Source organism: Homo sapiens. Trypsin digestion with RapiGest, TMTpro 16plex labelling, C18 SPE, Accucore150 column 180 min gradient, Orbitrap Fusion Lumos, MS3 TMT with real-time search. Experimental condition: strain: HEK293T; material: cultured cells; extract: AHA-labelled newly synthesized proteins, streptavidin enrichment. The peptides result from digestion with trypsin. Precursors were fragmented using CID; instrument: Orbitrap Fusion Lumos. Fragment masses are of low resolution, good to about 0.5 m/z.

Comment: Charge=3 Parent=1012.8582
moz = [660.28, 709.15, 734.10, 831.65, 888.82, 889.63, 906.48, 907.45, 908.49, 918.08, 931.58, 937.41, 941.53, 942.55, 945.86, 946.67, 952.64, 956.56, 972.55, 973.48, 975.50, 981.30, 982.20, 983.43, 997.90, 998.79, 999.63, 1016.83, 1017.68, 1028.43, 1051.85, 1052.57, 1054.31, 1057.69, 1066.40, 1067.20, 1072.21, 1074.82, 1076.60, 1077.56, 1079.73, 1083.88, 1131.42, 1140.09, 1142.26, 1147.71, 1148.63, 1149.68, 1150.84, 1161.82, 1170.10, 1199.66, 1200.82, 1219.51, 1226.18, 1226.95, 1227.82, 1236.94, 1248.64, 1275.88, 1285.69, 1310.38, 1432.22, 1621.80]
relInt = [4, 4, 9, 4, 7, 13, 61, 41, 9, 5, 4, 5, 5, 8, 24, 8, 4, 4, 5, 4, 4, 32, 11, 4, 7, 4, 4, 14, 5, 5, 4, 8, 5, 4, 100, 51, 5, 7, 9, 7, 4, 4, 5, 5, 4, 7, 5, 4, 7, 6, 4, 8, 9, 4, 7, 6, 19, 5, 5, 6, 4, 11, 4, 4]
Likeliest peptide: [+304.2071]-HSQDLAFLSMLNDIAAVPATAM[+15.9949]PFR
Match confidence: fairly high, 90%
Calculated monoisotopic mass: 3035.5533 Da
Error: -0.2 ppm
Explained intensity: 49%
Neutral mass: 3035.553 Da
Order taken from the database: H1-A6, F7-N12, D13-I14, P18-T20, A21-R25
Identified fragments:
* 1066.40 = b17(2+)
* 906.48 = y8
* 907.45 = y8 13C
* 981.30 = b15(2+)
* 945.86 = b14(2+)
* 1016.83 = b16(2+)
* 1076.60 = y10
* 1200.82 = b20(2+)
* 1199.66 = b8-NH3
* 1147.71 = y11
* 1077.56 = y10 13C
* 1148.63 = y11 13C
* 831.65 = b12(2+)
* 1285.69 = b9-H2O
* 956.56 = b6